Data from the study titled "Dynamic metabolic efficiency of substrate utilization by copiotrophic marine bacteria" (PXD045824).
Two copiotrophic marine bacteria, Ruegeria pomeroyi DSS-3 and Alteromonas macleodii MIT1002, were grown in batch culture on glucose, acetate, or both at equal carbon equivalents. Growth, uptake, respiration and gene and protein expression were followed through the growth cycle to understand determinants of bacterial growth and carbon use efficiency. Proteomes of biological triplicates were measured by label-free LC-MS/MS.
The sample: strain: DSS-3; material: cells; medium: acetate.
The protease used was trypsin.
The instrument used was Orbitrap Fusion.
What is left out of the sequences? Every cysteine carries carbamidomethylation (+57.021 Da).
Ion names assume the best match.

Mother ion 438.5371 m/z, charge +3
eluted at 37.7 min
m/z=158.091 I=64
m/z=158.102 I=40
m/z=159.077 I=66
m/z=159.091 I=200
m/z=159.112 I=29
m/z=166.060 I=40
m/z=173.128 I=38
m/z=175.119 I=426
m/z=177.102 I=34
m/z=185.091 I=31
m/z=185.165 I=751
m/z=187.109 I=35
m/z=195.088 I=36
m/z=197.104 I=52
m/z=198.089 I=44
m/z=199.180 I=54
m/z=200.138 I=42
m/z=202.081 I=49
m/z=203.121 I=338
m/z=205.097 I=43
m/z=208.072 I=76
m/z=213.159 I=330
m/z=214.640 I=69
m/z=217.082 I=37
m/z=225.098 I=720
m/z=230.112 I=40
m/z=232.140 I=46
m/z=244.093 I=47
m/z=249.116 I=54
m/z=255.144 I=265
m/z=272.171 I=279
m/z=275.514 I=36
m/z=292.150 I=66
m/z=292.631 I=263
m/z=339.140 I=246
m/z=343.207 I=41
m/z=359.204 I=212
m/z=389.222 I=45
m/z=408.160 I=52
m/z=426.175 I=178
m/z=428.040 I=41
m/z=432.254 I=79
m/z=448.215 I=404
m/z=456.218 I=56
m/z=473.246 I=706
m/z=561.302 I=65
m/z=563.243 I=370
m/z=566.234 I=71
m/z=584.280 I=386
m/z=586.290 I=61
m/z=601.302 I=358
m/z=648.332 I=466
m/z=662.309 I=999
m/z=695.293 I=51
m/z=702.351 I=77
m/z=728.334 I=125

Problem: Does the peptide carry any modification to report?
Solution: Negative.

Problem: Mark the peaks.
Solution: 175.12 -> y1 +R, 272.17 -> y2 +P, 359.20 -> y3 +S, 473.25 -> y4 +N, 601.30 -> y5 +Q, 702.35 -> y6 +T, 225.10 -> b2 +SH, 339.14 -> b3 +N, 426.18 -> b4 +S, 158.09 -> y1-NH3, 255.14 -> y2-NH3, 456.22 -> y4-NH3, 584.28 -> y5-NH3, 292.15 -> y5-H2O 2+, 408.16 -> b4-H2O, 695.29 -> b6-H2O, 197.10 -> a2, 185.09 -> internal SP, 202.08 -> internal NS, 230.11 -> internal TQ, 159.09 -> imm(W)

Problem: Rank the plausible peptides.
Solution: SHNSWTQNSPR - 0.99